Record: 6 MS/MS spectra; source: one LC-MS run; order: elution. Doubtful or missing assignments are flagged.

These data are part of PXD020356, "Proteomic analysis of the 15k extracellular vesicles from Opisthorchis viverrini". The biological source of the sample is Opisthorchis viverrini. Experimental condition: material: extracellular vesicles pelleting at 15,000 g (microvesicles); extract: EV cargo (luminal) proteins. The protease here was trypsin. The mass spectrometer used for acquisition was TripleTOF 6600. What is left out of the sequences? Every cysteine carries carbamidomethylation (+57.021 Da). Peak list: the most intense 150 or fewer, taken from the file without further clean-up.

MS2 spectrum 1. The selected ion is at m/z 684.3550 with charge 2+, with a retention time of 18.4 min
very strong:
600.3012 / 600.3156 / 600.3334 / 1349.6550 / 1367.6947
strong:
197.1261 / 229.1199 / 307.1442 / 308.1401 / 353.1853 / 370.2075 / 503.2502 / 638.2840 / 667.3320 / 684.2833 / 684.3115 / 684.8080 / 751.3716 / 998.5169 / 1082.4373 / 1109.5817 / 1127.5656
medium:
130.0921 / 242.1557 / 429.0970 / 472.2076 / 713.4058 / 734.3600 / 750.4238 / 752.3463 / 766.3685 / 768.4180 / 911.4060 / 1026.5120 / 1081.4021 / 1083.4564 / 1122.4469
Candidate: QLQGNNIPPVCK
Estimated confidence: high
Chemical formula: C58H98N18O18S
Intensity explained: 27%
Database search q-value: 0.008
Labelled peaks: 307.1442 y2 | 600.3156 y5 | 713.4058 y6 | 998.5169 y9 | 370.2075 b3 | 353.1853 b3-NH3 | 638.2840 b6-NH3 | 751.3716 b7-NH3

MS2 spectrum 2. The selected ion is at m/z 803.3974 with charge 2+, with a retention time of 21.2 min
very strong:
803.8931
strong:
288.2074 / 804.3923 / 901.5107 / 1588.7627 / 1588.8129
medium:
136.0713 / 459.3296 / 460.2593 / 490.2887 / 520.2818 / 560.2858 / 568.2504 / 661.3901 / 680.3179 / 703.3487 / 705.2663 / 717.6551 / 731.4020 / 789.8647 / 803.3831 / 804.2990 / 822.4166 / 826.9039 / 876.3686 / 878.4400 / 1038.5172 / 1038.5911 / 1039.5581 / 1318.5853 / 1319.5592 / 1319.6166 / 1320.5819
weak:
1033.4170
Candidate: ESSYTHGIAVTGDLR
Estimated confidence: high
Chemical formula: C68H108N20O25
Intensity explained: 18%
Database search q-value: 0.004
Labelled peaks: 288.2074 y2 | 460.2593 y4 | 731.4020 y7 | 901.5107 y9 | 1318.5853 b13

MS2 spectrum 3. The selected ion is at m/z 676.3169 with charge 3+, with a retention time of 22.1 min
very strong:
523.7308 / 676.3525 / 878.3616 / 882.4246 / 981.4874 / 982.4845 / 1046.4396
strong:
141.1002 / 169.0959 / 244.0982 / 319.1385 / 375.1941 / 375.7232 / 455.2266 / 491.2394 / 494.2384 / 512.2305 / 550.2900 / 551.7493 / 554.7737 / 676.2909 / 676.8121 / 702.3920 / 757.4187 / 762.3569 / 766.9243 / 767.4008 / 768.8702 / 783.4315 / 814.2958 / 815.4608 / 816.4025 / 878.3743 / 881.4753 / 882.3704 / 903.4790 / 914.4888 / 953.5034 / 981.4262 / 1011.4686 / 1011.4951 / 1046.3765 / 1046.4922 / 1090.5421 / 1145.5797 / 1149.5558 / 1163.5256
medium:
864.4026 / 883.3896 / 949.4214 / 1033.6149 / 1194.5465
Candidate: HGFLGPGTDVPAPDM(ox)GTGER
Estimated confidence: low
Labelled peaks: 878.3616 y8 | 949.4214 y9 | 1046.4396 y10 | 523.7308 y10 2+ | 882.4246 b9 | 981.4874 b10 | 491.2394 b10 2+ | 1149.5558 b12 | 375.1941 b8-H2O 2+ | 864.4026 b9-H2O

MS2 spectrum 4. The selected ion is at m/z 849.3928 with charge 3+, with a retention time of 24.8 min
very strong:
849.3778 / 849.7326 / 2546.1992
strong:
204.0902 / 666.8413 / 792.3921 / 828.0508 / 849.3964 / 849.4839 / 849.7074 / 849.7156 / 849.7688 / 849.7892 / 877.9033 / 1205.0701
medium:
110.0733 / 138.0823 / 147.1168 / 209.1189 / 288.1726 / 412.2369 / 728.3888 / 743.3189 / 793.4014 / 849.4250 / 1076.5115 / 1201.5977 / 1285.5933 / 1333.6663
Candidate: HEQLSVSEITHACFDPSSQM(ox)VK
Estimated confidence: low
Labelled peaks: 147.1168 y1 | 792.3921 y7 | 1285.5933 y11 | 1076.5115 y19 2+ | 1205.0701 y21 2+ | 666.8413 b12 2+ | 877.9033 b15 2+ | 849.3964 precursor 3+ | 2546.1992 precursor | 110.0733 Imm-H | 793.4014 y7 iso1

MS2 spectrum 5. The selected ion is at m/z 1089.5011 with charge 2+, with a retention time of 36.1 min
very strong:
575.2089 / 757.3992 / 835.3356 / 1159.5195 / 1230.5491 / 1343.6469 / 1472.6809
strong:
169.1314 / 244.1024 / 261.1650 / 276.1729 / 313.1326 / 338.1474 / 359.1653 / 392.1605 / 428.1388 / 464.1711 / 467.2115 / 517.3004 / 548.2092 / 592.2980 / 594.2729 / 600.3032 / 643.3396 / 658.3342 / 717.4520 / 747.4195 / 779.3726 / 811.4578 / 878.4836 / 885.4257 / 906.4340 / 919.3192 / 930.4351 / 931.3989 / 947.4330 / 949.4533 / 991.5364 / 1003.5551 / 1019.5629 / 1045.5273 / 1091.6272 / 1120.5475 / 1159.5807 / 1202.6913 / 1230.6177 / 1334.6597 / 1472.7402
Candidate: ENSDFIELATDADVSNYFK
Estimated confidence: high
Chemical formula: C96H140N22O36
Intensity explained: 40%
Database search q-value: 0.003
From protein: ZZ-type domain-containing protein (T265_00358, A0A075A6D4)
Labelled peaks: 757.3992 y6 | 1159.5195 y10 | 1230.5491 y11 | 1343.6469 y12 | 1472.6809 y13 | 835.3356 b7 | 428.1388 b4-H2O | 575.2089 b5-H2O | 930.4351 b8-H2O | 931.3989 b8-NH3 | 464.1711 int NSDF

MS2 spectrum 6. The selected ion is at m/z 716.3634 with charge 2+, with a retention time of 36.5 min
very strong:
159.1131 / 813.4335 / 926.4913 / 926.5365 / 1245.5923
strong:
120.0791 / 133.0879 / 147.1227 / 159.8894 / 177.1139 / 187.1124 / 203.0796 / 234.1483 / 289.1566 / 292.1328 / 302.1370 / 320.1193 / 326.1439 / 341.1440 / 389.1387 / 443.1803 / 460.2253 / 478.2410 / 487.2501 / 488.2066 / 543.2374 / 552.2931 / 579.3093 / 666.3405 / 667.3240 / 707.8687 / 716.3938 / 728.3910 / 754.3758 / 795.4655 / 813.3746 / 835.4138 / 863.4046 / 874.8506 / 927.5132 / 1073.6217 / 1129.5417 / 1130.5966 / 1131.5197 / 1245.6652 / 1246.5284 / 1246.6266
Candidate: SVDGFLFSTIMSK
Estimated confidence: very high
Chemical formula: C65H102N14O20S
Intensity explained: 38%
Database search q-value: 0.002
Labelled peaks: 234.1483 y2 | 579.3093 y5 | 666.3405 y6 | 813.4335 y7 | 926.4913 y8 | 1130.5966 y10 | 302.1370 b3 | 341.1440 b4-H2O | 488.2066 b5-H2O | 835.4138 b8-H2O | 159.1131 a2 | 120.0791 Imm-F